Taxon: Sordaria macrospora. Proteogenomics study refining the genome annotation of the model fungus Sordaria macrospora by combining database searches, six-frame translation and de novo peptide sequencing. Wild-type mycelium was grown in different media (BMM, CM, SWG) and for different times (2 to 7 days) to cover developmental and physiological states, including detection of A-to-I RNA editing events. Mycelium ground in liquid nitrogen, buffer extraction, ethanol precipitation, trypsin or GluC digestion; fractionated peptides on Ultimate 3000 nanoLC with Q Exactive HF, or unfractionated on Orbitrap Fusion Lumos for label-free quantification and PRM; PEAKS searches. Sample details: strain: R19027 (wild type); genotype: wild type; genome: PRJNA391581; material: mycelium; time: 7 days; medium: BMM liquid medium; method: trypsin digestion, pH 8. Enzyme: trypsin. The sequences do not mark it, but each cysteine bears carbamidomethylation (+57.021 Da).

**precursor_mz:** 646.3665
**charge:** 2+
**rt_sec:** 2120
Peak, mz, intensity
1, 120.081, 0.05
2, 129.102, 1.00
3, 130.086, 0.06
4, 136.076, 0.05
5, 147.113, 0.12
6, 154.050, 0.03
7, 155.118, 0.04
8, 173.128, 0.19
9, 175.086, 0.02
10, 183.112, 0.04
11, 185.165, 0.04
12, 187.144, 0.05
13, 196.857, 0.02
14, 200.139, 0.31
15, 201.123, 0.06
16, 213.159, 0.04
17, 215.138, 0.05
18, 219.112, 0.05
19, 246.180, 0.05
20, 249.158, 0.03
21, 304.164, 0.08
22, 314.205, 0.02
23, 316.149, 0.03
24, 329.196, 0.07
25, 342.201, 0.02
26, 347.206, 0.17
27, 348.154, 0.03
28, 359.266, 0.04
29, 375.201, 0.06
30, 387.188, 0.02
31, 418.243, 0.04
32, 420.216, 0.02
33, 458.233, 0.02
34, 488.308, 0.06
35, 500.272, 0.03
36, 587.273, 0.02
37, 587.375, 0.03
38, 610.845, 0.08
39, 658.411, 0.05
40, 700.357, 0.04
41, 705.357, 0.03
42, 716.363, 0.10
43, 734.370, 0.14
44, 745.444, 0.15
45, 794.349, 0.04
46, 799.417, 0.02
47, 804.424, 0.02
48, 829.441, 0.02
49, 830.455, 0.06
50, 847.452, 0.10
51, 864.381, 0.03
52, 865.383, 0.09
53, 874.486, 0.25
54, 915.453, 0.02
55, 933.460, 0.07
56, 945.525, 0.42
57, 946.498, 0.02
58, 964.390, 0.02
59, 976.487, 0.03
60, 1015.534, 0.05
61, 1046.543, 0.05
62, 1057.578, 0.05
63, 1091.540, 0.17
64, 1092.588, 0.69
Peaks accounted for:
m/z 129.102: y1-H2O
m/z 1092.588: y10
m/z 945.525: y9
m/z 200.139: b2
m/z 874.486: y8
m/z 347.206: b3
m/z 745.444: y7
m/z 147.113: y1
m/z 610.845: y11²⁺
m/z 329.196: b3-H2O
m/z 933.460: b9
m/z 488.308: y4
m/z 130.086: y1-NH3
m/z 120.081: immonium F
m/z 246.180: y2
m/z 1046.543: b10
m/z 658.411: y6
m/z 219.112: int. FA
m/z 185.165: int. LV-CO
m/z 183.112: b2-NH3
m/z 359.266: y3
m/z 213.159: int. LV
m/z 418.243: b4
m/z 348.154: int. FAE
m/z 587.375: y5
m/z 705.357: b7
m/z 458.233: b9-H2O²⁺
m/z 342.201: int. VEL
m/z 387.188: int. ESAV
m/z 804.424: b8
m/z 915.453: b9-H2O
Rank 1: AKFAESAVELVK 99%
Monoisotopic mass: 1290.7184 Da; Share of listed intensity explained: 70%; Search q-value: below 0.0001; Protein match: chitinase (SMACR_06074, A0A8S8ZG41); Position in protein: 248-259; Taxon: Sordaria macrospora; Neutral mass: 1290.718 Da; Residues the ladder does not order: none